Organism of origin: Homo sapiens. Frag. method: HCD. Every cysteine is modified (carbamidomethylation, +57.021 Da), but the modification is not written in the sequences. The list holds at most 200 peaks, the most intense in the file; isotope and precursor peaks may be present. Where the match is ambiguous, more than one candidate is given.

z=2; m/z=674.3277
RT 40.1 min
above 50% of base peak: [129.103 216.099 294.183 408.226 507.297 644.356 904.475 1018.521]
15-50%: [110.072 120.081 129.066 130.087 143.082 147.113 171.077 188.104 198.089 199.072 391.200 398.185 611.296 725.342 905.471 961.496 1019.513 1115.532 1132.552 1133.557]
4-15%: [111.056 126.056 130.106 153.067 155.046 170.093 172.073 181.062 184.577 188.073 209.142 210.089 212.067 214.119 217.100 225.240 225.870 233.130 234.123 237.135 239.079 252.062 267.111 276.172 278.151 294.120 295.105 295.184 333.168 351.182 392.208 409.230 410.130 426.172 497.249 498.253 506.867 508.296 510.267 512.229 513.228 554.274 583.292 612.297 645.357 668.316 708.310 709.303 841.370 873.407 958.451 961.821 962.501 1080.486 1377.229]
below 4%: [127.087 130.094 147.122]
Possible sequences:
  NTNGGPYHVNFK, confident
Mods: none
Formula: C60H86N18O18
Intensity explained: 74%
Bonds covered: 9 of 11
Source protein: GTPase IMAP family member 8 (GIMAP8, Q8ND71)
Species: Homo sapiens
Neutral mass: 1346.641 Da
Order taken from the database: N1-T2, P6-Y7
Labelled peaks:
m/z 408.23: y(3)
m/z 216.10: b(2)
m/z 507.30: y(4)
m/z 294.18: y(2)
m/z 904.48: y(7)
m/z 644.36: y(5)
m/z 1018.52: y(9)
m/z 129.10: y(1)-H2O
m/z 188.10: a(2)
m/z 1132.55: y(10)
m/z 611.30: int(PYHVN)
m/z 147.11: y(1)
m/z 130.09: y(1)-NH3
m/z 391.20: y(3)-NH3
m/z 961.50: y(8)
m/z 905.47: y(7) isotope
m/z 110.07: imm H
m/z 199.07: b(2)-NH3
m/z 1133.56: y(10) isotope
m/z 120.08: imm F
m/z 1115.53: y(10)-NH3
m/z 198.09: b(2)-H2O
m/z 398.19: int(PYH)
m/z 508.30: y(4) isotope
m/z 498.25: int(HVNF)
m/z 276.17: y(2)-H2O
m/z 172.07: int(NG)
m/z 962.50: y(8) isotope
m/z 612.30: int(PYHVN) isotope
m/z 214.12: int(VN)
m/z 409.23: y(3) isotope
m/z 645.36: y(5) isotope
m/z 237.14: int(HV)
m/z 841.37: b(8)
m/z 209.14: int(HV-CO)
m/z 130.11: y(1)-H2O isotope
m/z 351.18: int(HVN)
m/z 426.17: b(5)-H2O
m/z 295.18: y(2) isotope